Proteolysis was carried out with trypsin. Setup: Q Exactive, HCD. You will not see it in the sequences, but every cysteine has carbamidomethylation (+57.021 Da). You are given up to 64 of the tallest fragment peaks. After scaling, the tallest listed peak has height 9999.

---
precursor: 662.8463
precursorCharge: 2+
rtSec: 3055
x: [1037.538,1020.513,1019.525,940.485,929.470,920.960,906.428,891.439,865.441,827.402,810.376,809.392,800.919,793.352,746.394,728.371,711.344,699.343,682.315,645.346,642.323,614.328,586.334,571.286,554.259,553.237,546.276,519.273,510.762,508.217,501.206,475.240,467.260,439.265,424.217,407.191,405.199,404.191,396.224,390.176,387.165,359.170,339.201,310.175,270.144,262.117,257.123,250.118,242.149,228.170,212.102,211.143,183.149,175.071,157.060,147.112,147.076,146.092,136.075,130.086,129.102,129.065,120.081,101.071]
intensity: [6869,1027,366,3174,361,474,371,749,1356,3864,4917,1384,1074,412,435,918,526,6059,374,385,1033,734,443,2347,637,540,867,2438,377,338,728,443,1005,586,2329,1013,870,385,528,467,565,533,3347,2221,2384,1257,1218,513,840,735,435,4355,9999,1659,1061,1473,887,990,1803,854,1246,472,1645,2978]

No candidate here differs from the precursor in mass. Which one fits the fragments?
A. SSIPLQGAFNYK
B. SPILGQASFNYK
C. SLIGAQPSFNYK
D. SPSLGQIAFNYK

A = SSIPLQGAFNYK.

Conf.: 99%
Peak assignments:
| m/z | ion |
|---|---|
| 147.112 | y1 |
| 310.175 | y2 |
| 424.217 | y3 |
| 571.286 | y4 |
| 642.323 | y5 |
| 699.343 | y6 |
| 827.402 | y7 |
| 940.485 | y8 |
| 1037.538 | y9 |
| 519.273 | y9 2+ |
| 175.071 | b2 |
| 129.102 | y1-H2O |
| 130.086 | y1-NH3 |
| 407.191 | y3-NH3 |
| 554.259 | y4-NH3 |
| 682.315 | y6-NH3 |
| 810.376 | y7-NH3 |
| 1020.513 | y9-NH3 |
| 510.762 | y9-NH3 2+ |
| 157.060 | b2-H2O |
| 270.144 | b3-H2O |
| 147.076 | a2 |
| 129.065 | internal GA |
| 183.149 | internal IP-CO |
| 211.143 | internal IP |
| 242.149 | internal LQ |
| 257.123 | internal QGA |
| 262.117 | internal FN |
| 339.201 | internal PLQ |
| 390.176 | internal GAFN |
| 396.224 | internal PLQG |
| 404.191 | internal QGAF |
| 467.260 | internal PLQGA |
| 614.328 | internal PLQGAF |
| 101.071 | immonium Q |
| 120.081 | immonium F |
| 136.075 | immonium Y |